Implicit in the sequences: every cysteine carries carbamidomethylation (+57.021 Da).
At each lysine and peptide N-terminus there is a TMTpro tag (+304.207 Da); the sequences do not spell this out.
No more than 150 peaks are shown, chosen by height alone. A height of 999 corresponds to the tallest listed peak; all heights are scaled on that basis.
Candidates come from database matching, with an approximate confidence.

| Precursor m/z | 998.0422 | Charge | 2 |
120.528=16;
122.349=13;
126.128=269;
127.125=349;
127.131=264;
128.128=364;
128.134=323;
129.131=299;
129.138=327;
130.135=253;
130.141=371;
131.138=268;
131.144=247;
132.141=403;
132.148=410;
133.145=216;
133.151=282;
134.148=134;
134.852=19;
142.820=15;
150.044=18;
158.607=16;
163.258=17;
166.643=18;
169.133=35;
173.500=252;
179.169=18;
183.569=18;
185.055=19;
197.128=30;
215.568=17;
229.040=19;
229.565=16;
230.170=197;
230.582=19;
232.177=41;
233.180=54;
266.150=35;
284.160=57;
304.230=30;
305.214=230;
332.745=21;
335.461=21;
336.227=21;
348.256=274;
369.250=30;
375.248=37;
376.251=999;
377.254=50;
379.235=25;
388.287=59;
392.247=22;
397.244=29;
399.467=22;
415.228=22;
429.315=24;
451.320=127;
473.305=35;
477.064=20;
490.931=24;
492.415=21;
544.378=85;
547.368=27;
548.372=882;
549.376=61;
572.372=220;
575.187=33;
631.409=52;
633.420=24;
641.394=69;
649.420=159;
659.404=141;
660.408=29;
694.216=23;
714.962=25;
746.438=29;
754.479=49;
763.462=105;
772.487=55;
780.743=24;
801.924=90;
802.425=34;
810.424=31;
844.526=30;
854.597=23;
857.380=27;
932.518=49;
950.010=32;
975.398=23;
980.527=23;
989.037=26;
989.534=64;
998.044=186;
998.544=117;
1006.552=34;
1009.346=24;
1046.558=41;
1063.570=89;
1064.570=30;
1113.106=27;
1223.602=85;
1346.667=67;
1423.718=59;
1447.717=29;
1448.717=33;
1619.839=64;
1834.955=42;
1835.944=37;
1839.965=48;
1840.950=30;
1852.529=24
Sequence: APVSICGGGENTPK
Assignment confidence: firm, 99%
Mods: only the fixed ones
Theoretical neutral mass: 1994.0752 Da
Matched intensity: 84%
Bonds covered: 12 of 13
Protein: RING-type E3 ubiquitin transferase (Pja1, A0A8I6AEG5)
Observed mass: 1994.070 Da
Peak labels: reporter ion (126.128); reporter ion (127.125); reporter ion (127.131); reporter ion (128.128); reporter ion (128.134); reporter ion (129.131); reporter ion (129.138); reporter ion (130.135); reporter ion (130.141); reporter ion (131.138); reporter ion (131.144); reporter ion (132.141); reporter ion (132.148); reporter ion (133.145); reporter ion (133.151); reporter ion (134.148); internal-PV-CO (169.133); internal-PV (197.128); internal-PVS-H2O (266.150); internal-PVS (284.160); tag ion (305.214); a1 (348.256); b1 (376.251); b1 isotope (377.254); internal-PVSI (397.244); y1 (451.320); b2 (473.305); a3 (544.378); y2 (548.372); y2 isotope (549.376); b3 (572.372); y3-H2O (631.409); b4-H2O (641.394); y3 (649.420); b4 (659.404); b4 isotope (660.408); y4-NH3 (746.438); b5-H2O (754.479); y4 (763.462); b5 (772.487); y13++ (810.424); b6 (932.518); p-H2O++ (989.037); b7 (989.534); p++ (998.044); p++ isotope (998.544); y7 (1006.552); b8 (1046.558); y8 (1063.570); y8 isotope (1064.570); y9 (1223.602); b11 (1346.667); y11 (1423.718); b12 (1447.717); b12 isotope (1448.717); y13 (1619.839)

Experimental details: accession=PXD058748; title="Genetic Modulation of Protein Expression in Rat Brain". Sampled organism(s): Rattus norvegicus. The protease used was trypsin. The fragmentation method was HCD, and the measurements were made on Orbitrap Fusion.